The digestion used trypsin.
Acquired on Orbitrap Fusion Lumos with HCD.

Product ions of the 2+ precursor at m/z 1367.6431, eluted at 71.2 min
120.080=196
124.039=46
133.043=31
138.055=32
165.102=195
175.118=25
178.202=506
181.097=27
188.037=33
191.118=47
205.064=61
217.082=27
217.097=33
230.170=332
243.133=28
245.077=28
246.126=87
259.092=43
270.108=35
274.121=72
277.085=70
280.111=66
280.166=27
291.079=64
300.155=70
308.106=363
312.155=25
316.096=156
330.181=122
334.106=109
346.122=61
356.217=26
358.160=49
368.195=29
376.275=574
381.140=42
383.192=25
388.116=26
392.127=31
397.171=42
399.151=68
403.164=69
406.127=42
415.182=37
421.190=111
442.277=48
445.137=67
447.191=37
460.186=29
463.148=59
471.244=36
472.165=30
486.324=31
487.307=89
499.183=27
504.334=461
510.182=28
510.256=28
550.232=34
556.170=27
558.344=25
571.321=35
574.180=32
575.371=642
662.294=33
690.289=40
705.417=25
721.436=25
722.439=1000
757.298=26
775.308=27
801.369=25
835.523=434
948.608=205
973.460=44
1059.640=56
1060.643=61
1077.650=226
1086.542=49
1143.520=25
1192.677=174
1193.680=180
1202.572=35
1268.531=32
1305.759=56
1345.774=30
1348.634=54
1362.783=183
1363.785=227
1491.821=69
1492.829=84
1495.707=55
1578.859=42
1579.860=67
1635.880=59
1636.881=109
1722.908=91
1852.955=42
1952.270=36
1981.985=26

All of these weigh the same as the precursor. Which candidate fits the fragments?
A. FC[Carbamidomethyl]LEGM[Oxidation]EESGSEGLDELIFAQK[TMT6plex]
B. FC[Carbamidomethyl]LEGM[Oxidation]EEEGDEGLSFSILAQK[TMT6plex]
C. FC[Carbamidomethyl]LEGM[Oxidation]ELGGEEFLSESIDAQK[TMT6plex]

Option A.

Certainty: 99%
Labelled peaks:
  120.080 Imm-F
  133.043 Imm-C(cam)
  205.064 internal-GM[Oxidation]
  217.082 internal-ES
  230.170 whole tag
  243.133 internal-LE
  245.077 internal-DE
  246.126 internal-C[Carbamidomethyl]L-CO
  259.092 internal-EE
  274.121 internal-C[Carbamidomethyl]L
  277.085 internal-M[Oxidation]E
  280.111 a2
  300.155 internal-LEG
  308.106 b2
  316.096 internal-EGM[Oxidation]-H2O
  334.106 internal-EGM[Oxidation]
  346.122 internal-EES
  356.217 internal-ELI
  358.160 internal-LDE
  376.275 y1
  388.116 internal-M[Oxidation]EE-H2O
  403.164 internal-C[Carbamidomethyl]LE
  406.127 internal-M[Oxidation]EE
  415.182 internal-EGLD
  421.190 b3
  447.191 internal-LEGM[Oxidation]
  460.186 internal-C[Carbamidomethyl]LEG
  463.148 internal-EGM[Oxidation]E
  471.244 internal-LDEL
  486.324 y2-H2O
  487.307 y2-NH3
  504.334 y2
  550.232 b4
  558.344 y3-NH3
  575.371 y3
  690.289 b6-CH4SO
  705.417 y4-NH3
  722.439 y4
  835.523 y5
  948.608 y6
  1059.640 y7-H2O
  1060.643 y7-H2O 13C
  1077.650 y7
  1192.677 y8
  1193.680 y8 13C
  1305.759 y9
  1362.783 y10
  1363.785 y10 13C
  1491.821 y11
  1492.829 y11 13C
  1578.859 y12
  1579.860 y12 13C
  1635.880 y13
  1636.881 y13 13C
  1722.908 y14